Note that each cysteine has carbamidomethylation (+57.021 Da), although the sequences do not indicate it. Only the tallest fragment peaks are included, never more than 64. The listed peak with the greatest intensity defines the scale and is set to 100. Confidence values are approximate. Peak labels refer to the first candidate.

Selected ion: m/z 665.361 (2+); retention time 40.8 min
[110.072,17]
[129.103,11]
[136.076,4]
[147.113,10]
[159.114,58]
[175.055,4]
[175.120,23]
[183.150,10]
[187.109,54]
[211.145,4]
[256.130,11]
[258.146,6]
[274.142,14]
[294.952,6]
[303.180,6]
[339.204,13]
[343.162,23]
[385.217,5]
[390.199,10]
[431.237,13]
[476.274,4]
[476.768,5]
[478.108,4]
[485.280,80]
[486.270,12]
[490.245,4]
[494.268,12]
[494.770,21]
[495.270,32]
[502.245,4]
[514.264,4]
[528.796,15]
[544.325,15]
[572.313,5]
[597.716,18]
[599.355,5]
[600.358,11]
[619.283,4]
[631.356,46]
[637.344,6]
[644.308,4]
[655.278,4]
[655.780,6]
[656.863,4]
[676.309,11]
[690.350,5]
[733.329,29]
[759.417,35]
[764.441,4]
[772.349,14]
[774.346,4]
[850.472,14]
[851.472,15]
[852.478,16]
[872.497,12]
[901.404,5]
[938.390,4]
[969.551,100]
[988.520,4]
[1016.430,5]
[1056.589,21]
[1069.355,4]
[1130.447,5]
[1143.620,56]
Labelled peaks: y1 175.12; y2 303.18; y3 431.24; y4 544.33; y5 631.36; y6 759.42; y7 872.50; y8 969.55; y8(2+) 485.28; y9 1056.59; y9(2+) 528.80; y10 1143.62; y10(2+) 572.31; b2 187.11; b3 274.14; y8-18(2+) 476.27; y8-17(2+) 476.77; b3-18 256.13; b4-18 343.16; a2 159.11; internal PL-28 183.15; internal PL 211.15; internal PLQ 339.20
Shortlist:
* SVSSPLQSLQQR [99%]
Calculated mass: 1328.7048 Da; Matched intensity: 63%; Cleavages seen: 10 of 11; Taxon: Homo sapiens; Measured neutral mass: 1328.707 Da; Residues the ladder does not order: S1-V2

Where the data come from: The analysed material came from Homo sapiens. Fragmentation was done with HCD.